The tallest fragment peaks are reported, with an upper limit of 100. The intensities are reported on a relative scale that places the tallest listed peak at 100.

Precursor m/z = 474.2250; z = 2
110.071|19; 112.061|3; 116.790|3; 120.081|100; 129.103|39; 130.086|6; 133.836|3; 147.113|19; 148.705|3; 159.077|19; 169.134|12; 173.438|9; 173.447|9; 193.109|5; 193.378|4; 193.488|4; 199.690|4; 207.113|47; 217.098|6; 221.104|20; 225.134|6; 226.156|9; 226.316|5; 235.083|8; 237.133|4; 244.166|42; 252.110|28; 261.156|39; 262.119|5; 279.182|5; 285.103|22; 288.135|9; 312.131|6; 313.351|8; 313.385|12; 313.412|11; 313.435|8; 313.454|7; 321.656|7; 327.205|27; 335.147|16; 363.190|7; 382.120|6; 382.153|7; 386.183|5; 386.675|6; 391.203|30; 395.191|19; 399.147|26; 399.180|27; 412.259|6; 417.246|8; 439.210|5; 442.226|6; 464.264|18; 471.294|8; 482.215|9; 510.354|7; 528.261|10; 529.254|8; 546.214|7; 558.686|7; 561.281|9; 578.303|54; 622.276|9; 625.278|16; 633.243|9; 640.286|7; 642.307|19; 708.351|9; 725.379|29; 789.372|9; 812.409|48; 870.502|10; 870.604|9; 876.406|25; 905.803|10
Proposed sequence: ASFNHM[Oxidation]PK, 99%
PTMs: oxidation on M6 | Molecular formula: C41H62N12O12S | Monoisotopic mass: 946.4331 Da | Precursor mass error: +2.5 ppm | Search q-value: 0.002 | Source protein: Slit homolog 2 protein (SLIT2, O94813) | Residues: 193-200 | Precursor neutral mass: 946.435 Da | Order not fixed by the main ion series: none
Annotated peaks:
147.11,y1
244.17,y2
391.20,y3
528.26,y4
642.31,y5
321.66,y5 2+
789.37,y6
395.19,y6 2+
876.41,y7
159.08,b2
129.10,y1-H2O
130.09,y1-NH3
226.16,y2-H2O
327.21,y3-CH4SO
464.26,y4-CH4SO
578.30,y5-CH4SO
625.28,y5-NH3
725.38,y6-CH4SO
363.19,y6-CH4SO 2+
386.68,y6-NH3 2+
812.41,y7-CH4SO
288.14,b3-H2O
640.29,b6-CH4SO
442.23,parent-CH4SO 2+
382.15,internal HM[Oxidation]P
399.15,internal NHM[Oxidation]
399.18,internal FNH
546.21,internal FNHM[Oxidation]
110.07,imm(H)
120.08,imm(F)

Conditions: The specimen is from Homo sapiens. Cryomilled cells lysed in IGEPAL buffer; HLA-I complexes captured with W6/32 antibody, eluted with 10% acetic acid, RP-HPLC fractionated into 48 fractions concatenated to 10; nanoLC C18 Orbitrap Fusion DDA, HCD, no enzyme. Keep in mind that nobody digested this sample with a protease before measuring it. Recorded on Orbitrap Fusion.